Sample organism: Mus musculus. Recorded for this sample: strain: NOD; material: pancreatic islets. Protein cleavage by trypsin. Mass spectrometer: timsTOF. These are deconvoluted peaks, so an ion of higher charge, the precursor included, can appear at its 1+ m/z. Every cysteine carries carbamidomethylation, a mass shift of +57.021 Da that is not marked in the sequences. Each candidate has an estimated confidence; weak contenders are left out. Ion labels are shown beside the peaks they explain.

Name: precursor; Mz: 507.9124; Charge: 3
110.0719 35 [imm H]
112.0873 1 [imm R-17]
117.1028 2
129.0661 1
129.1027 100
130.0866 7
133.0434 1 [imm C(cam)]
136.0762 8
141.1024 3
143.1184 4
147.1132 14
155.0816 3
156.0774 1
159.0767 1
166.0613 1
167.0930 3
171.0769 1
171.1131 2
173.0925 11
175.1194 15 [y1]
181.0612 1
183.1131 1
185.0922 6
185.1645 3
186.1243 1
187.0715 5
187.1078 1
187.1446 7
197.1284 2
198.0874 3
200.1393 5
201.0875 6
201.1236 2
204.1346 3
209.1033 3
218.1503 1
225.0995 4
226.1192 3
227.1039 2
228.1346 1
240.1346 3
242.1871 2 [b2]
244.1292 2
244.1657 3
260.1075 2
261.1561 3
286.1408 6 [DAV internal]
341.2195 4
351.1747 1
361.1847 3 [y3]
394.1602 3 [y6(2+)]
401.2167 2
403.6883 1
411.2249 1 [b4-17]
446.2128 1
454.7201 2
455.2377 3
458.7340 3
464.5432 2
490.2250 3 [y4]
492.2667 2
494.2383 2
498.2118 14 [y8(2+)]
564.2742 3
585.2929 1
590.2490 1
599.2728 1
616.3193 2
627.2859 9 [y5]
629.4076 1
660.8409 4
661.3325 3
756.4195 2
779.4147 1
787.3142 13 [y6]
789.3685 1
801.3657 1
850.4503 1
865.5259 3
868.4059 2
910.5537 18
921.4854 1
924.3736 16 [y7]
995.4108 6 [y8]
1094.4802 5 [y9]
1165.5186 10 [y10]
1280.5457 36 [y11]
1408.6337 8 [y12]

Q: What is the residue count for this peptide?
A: 13 residues.

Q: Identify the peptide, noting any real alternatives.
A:
  LKDAVAHCHEADR (0.99)

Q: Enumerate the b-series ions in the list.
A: b2.